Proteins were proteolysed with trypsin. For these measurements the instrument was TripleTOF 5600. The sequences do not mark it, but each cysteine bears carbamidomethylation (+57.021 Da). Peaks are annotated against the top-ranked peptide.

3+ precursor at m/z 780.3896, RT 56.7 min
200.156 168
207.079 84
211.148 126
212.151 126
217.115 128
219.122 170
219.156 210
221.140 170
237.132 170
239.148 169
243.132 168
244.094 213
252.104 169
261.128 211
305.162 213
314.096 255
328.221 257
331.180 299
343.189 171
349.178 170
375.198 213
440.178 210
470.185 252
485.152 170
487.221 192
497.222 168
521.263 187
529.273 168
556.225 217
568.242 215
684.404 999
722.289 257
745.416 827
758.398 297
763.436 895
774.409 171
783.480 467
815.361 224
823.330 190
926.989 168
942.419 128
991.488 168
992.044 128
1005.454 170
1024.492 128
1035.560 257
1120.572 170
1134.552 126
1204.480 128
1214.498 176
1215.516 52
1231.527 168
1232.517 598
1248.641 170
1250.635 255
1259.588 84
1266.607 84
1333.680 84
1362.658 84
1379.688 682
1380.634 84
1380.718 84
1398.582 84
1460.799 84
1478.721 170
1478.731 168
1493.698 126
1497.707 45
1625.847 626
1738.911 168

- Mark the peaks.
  {"684.404": "y7", "783.480": "y8", "1035.560": "y10", "1250.635": "y12", "1379.688": "y13", "1478.731": "y14", "1625.847": "y15", "1738.911": "y16", "926.989": "y17²⁺", "991.488": "y18²⁺", "1120.572": "y21²⁺", "487.221": "b5", "1362.658": "y13-NH3", "470.185": "b5-NH3"}

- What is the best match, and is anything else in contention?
  VGSNENIFVESQDHVGGPLNVK, probability 0.99

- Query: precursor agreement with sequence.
  Expected m/z 780.3924; deviation -3.6 ppm.

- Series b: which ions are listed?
  b5.

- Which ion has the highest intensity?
  m/z 684.404 is due to y7, that is, the last 7 residues (GGPLNVK), charge 1+.

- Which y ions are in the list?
  y7, y8, y10, y12, y13, y14, y15, y16, y17, y18 and y21.